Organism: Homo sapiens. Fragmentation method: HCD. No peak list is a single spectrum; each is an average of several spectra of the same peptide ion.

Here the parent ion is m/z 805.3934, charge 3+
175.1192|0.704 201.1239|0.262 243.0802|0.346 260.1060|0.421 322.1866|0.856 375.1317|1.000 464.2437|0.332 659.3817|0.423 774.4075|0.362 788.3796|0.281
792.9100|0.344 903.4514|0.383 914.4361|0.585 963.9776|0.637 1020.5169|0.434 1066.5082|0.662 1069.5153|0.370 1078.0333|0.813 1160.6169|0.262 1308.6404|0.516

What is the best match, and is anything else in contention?
MQDLVEDFKNKYEDEINKR
Match probability: 0.99

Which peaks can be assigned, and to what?
y1+ +R at 175.1192 | y5+ at 659.3817 | y6+ +D at 774.4075 | y7+ +E at 903.4514 | y8+ +Y at 1066.5082 | y10+ +NK at 1308.6404 | y14++ at 914.4361 | y15++ +V at 963.9776 | y16++ +L at 1020.5169 | y17++ +D at 1078.0333 | b2+ +MQ at 260.1060 | b3+ +D at 375.1317 | y17-NH3++ at 1069.5153 | b2-NH3+ at 243.0802

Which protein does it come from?
Keratin, type II cytoskeletal 5 (KRT5, P13647), residues 247 to 265 (not unique: other genes encoding it, 1).

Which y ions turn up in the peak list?
y1, y5, y6, y7, y8, y10, y14, y15, y16 and y17.